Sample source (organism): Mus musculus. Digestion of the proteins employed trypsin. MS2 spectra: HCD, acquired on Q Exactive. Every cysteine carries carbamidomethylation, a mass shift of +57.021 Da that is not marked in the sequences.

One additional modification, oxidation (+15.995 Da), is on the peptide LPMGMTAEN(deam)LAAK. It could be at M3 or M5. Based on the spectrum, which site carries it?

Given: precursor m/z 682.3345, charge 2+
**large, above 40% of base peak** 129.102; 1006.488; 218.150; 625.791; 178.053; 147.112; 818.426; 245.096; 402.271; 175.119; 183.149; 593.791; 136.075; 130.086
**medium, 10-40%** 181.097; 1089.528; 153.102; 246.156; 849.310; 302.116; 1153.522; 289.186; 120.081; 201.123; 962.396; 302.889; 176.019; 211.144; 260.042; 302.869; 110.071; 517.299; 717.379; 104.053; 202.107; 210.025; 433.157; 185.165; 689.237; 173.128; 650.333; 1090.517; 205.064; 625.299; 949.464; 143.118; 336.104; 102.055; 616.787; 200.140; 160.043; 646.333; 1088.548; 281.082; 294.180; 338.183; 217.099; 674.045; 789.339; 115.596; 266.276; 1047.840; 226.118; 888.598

Looking at y9 at 949.464 and y10 at 1006.488, the match is with M3, not with M5. So it is M3: LPM(ox)GMTAEN(deam)LAAK.

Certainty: almost certain
Assignments: 147.112 [y1]; 218.150 [y2]; 289.186 [y3]; 402.271 [y4]; 517.299 [y5]; 717.379 [y7]; 818.426 [y8]; 949.464 [y9]; 1006.488 [y10]; 1153.522 [y11]; 625.791 [y12^2]; 211.144 [b2]; 962.396 [b9]; 129.102 [y1-H2O]; 130.086 [y1-NH3]; 200.140 [y2-H2O]; 201.123 [y2-NH3]; 1089.528 [y11-CH4SO]; 593.791 [y12-CH4SO^2]; 616.787 [y12-H2O^2]; 294.180 [b3-CH4SO]; 183.149 [a2]; 650.333 [prec-CH4SO^2]; 205.064 [int(M(ox)G)]; 217.099 [int(PM(ox)-CO)]; 245.096 [int(PM(ox))]; 302.116 [int(PM(ox)G)]; 336.104 [int(M(ox)GM)]; 433.157 [int(PM(ox)GM)]; 102.055 [imm E]; 104.053 [imm M]